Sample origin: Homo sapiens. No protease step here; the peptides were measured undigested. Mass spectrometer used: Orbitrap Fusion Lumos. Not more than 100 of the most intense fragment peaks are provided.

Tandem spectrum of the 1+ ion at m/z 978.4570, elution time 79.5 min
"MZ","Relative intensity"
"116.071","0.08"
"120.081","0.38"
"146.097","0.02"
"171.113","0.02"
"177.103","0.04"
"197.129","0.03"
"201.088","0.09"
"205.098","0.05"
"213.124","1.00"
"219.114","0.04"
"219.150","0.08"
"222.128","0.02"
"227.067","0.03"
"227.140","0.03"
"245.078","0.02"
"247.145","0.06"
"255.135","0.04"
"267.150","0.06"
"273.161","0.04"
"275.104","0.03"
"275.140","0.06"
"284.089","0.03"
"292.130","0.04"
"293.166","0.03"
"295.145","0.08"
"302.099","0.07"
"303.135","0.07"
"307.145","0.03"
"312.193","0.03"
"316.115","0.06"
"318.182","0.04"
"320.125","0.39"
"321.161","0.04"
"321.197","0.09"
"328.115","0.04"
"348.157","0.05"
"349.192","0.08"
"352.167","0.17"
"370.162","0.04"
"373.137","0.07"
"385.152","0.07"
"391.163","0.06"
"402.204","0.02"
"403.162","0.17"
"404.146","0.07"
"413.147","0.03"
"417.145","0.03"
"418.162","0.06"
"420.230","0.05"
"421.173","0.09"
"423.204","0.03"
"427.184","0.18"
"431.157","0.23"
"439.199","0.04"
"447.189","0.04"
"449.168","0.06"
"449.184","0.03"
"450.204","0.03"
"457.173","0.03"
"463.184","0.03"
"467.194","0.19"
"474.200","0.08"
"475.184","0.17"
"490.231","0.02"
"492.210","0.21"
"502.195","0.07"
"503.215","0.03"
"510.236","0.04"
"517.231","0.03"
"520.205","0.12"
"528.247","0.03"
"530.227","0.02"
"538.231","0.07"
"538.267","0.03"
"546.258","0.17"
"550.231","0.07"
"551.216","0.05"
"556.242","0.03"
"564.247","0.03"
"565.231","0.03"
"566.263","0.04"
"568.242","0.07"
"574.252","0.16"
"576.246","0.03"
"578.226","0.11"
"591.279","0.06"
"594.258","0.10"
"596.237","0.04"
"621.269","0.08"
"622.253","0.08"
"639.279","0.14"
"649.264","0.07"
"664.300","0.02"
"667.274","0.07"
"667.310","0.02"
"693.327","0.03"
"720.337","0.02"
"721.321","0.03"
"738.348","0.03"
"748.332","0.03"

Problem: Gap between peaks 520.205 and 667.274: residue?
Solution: The observed gap, 147.069, agrees with the residue mass of phenylalanine (F), 147.068.

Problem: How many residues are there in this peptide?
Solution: 9 residues.

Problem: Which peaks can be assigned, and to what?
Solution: {"y1": 116.071, "y2": 213.124, "y3": 312.193, "b2": 201.088, "b3": 316.115, "b4": 373.137, "b5": 520.205, "b6": 667.274, "b5-H2O": 502.195, "b6-H2O": 649.264, "b7-H2O": 748.332, "a5": 492.210, "a6": 639.279, "internal-EDG-H2O": 284.089, "internal-EDG": 302.099, "internal-DGF": 320.125, "internal-GFF": 352.167, "internal-EDGF": 449.168, "internal-DGFF": 467.194, "immonium F": 120.081}

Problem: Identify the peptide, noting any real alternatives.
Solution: AEDGFFVPP
How sure: 0.99

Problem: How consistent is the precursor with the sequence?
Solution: The error is +0.3 ppm, given a calculated m/z of 978.4567.

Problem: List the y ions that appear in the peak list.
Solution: y1, y2 and y3.